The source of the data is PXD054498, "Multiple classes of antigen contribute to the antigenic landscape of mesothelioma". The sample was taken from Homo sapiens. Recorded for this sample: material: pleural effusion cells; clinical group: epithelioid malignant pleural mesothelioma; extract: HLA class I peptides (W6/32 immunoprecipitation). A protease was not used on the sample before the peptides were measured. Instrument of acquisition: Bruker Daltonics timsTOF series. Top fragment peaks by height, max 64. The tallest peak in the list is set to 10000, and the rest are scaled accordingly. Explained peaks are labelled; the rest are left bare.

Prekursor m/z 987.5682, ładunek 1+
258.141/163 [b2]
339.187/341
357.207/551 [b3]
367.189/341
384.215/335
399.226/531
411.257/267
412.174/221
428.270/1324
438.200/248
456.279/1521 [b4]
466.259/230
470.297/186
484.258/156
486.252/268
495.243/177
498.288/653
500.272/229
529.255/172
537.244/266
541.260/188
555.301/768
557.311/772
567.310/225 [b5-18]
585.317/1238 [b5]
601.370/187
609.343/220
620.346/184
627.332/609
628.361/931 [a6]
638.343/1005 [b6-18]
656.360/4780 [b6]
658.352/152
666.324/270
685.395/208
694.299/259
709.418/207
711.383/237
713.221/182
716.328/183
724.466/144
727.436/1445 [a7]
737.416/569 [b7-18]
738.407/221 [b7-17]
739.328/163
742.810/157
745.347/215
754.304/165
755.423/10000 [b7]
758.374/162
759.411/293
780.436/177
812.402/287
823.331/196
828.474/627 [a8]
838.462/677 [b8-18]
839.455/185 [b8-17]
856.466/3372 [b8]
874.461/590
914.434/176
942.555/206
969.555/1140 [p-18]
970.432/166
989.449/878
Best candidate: KEVVEAVTI, probability 99%
Modifications: none; Theoretical neutral mass: 986.5648 Da; Precursor mass error: -3.9 ppm; Bonds covered: 7 of 8; Protein: Large ribosomal subunit protein uL3 (RPL3, P39023)